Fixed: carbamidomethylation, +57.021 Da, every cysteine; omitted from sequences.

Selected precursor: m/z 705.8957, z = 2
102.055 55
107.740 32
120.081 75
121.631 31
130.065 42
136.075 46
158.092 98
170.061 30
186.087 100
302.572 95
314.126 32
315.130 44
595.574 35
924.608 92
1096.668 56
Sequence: NAEGDPIIDLLLK
Confidence in the match: probable
Modified residues: none
Molecular formula: C63H107N15O21
Theoretical neutral mass: 1409.7766 Da
Error: +0.2 ppm
Intensity explained: 52%
Bonds covered: 3 of 12
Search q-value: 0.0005
Measured neutral mass: 1409.777 Da
Marked peaks: 102.055: imm. E; 158.092: a(2); 186.087: b(2); 315.130: b(3); 924.608: y(8); 1096.668: y(10)

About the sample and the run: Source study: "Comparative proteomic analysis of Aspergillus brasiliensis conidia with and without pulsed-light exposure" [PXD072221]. The sample was obtained from Aspergillus brasiliensis CBS 101740. The sample: strain: CBS 101740; material: conidia; treatment: pulsed light; dose: 1.24 J/cm2. Digestion of the proteins employed trypsin. Spectrometer: Q Exactive HF.